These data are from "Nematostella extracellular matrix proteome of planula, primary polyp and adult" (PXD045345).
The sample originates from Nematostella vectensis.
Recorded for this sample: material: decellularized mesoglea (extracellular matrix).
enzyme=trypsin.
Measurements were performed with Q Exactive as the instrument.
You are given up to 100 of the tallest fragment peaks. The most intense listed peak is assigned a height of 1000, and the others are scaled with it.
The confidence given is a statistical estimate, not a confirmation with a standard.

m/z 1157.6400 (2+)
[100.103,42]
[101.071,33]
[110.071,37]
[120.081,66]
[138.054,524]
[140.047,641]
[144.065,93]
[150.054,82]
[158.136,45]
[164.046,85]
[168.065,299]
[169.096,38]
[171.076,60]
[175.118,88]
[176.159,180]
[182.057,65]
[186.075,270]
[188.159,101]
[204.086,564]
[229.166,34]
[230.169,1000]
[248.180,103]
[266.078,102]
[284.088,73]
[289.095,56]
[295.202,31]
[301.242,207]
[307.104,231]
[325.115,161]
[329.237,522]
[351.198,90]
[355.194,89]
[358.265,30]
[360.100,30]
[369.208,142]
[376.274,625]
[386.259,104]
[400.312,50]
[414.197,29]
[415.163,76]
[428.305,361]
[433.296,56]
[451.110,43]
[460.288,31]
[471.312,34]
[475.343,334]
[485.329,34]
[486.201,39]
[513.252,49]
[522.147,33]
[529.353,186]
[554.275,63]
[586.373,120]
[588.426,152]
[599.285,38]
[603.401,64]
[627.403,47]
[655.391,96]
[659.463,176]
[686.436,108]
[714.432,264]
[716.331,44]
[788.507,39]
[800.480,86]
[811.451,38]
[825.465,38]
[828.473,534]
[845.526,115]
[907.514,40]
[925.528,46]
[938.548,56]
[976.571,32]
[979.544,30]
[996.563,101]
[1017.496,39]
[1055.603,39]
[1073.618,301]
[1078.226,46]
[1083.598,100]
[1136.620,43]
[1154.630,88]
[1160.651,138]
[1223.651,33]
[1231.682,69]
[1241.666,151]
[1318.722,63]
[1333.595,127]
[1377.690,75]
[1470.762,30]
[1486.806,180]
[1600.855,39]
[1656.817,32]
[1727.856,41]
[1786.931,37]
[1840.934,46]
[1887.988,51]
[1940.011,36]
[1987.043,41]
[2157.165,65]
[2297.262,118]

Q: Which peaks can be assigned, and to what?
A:
y1 376.274
y2 475.343
y3 588.426
y4 659.463
y5 788.507
y6 845.526
y7 976.571
y8 1073.618
y9 1160.651
y10 1231.682
y11 1318.722
y13 1486.806
y14 1600.855
b1 329.237
b2 428.305
b3 529.353
b4 586.373
b5 714.432
b6 828.473
b7 925.528
b8 996.563
b9 1083.598
b10 1154.630
b11 1241.666
y1-18 358.265
y8-18 1055.603
b6-17 811.451
b7-18 907.514
b8-17 979.544
b10-18 1136.620
b11-18 1223.651
a1 301.242
a2 400.312
a5 686.436
a6 800.480
internal PA 169.096
internal PASAS 414.197
internal PMGE 415.163
internal PMGEA 486.201
internal PMGEAI 599.285
Imm-Q 101.071
tag ion 230.169

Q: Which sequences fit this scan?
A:
- (tmt)-VVTGQNPASASPMGEAIVK(tmt) (prob. 99%)

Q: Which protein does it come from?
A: DJ-1/PfpI domain-containing protein (NEMVEDRAFT_v1g231045, A7SWG9), residues 198 to 216 (other genes whose proteins hold it: 1).

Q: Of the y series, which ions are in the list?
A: y1, y2, y3, y4, y5, y6, y7, y8, y9, y10, y11, y13 and y14.

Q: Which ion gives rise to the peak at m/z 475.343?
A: For m/z 475.343, the assignment is y2: the last 2 residues (VK), charge 1+.

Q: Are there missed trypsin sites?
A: No site was missed.